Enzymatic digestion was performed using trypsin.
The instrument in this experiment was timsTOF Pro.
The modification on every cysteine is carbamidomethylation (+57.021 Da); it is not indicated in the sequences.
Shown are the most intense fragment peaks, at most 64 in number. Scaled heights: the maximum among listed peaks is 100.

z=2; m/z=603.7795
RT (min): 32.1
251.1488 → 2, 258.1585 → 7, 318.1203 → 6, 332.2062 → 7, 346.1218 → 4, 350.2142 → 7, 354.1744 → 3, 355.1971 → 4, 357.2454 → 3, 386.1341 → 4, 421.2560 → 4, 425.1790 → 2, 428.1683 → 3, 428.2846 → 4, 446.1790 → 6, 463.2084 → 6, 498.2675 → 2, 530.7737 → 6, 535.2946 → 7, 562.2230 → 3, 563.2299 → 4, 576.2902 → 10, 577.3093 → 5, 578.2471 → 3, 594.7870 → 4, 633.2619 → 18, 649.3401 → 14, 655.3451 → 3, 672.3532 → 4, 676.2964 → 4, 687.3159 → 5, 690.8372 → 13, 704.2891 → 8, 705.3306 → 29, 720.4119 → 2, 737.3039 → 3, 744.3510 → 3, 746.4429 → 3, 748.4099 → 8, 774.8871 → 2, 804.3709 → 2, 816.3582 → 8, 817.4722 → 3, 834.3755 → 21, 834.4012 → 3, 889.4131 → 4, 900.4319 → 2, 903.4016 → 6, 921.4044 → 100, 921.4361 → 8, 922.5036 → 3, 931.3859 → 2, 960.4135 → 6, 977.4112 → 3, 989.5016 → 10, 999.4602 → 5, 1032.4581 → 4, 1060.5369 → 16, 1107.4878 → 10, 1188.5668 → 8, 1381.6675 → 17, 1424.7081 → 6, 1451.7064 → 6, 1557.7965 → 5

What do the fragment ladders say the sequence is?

For precursor m/z 603.7795 and charge 2+: neutral mass 1205.544 Da.

Reading from the C-terminal end, the y series starts at water plus a proton (19.018):
y(n) 463.2084: +444.1906 = a gap of unknown composition
y(n) 576.2902: +113.0818 = L/I
y(n) 705.3306: +129.0404 = E
y(n) 834.3755: +129.0449 = E
y(n) 921.4044: +87.0289 = S
y(n) 1107.4878: +186.0834 = W
From the last y ion up to MH+: 99.06 = V

b ladder, starting at 1.007 for a proton, read from the N-terminus:
b(n) 744.3510: +743.3437 = a gap of unknown composition
b(n) 1032.4581: +288.1071 = a gap consistent with C(+57.02) + K, or C(+57.02) + Q
From the final b ion to the whole peptide (MH+ minus water): 156.08 = R

Putting the steps together: VWSEEL[gap 288.1071]R. This is not a full sequence. Each L may be isoleucine.

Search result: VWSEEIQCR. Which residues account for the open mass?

QC[Carbamidomethyl] weighs 288.089, for the gap of 288.1071.
Total: 1205.550 Da calculated, 1205.544 Da from the precursor.

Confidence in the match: 99%
Identified fragments: a2 at 258.16; y2-NH3 at 318.12; internal SEE at 346.12; y3-NH3 at 446.18; y3 at 463.21; y4 at 576.29; y5-H2O at 687.32; y5 at 705.33; b6 at 744.35; y6-H2O at 816.36; y6 at 834.38; y7-H2O at 903.40; y7 at 921.40; b8 at 1032.46; y8 at 1107.49